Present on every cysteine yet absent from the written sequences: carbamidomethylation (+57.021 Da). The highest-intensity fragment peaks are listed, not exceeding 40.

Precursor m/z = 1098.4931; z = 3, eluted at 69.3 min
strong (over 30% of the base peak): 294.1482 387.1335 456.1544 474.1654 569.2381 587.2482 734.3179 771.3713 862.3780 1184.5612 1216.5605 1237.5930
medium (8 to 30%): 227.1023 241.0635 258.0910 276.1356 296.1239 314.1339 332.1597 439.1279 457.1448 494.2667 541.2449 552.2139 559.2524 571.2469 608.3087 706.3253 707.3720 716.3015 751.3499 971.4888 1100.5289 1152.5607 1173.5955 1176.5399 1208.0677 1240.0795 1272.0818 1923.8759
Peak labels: [(294.1482, "y(2)+"), (494.2667, "y(4)+"), (608.3087, "y(5)+"), (771.3713, "y(6)+"), (971.4888, "y(8)+"), (1100.5289, "y(9)+"), (1237.5930, "y(10)+"), (1216.5605, "y(21)++"), (258.0910, "b(2)+"), (387.1335, "b(3)+"), (474.1654, "b(4)+"), (587.2482, "b(5)+"), (734.3179, "b(6)+"), (862.3780, "b(7)+"), (276.1356, "y(2)-H2O+"), (707.3720, "y(6)-CH4SO+"), (1173.5955, "y(10)-CH4SO+"), (456.1544, "b(4)-H2O+"), (569.2381, "b(5)-H2O+"), (716.3015, "b(6)-H2O+"), (559.2524, "a(5)+"), (706.3253, "a(6)+"), (227.1023, "internal-PE"), (296.1239, "internal-PES-H2O"), (314.1339, "internal-PES"), (332.1597, "internal-PSF")]
Top candidate: CPESLFQPSFLGM[Oxidation]ESCGIHETVYNSIM[Oxidation]K
Confidence in the match: fairly high
Modifications: oxidation on M13 and oxidation on M27 | Calculated monoisotopic mass: 3292.4549 Da | Intensity explained: 72% | Backbone bonds with an ion: 13 of 27 | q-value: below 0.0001 | Observed mass: 3292.457 Da

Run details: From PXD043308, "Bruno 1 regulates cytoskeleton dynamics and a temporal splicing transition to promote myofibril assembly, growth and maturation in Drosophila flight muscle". Derived from Drosophila melanogaster. The digest was prepared with trypsin. Acquisition: HCD on Q Exactive HF.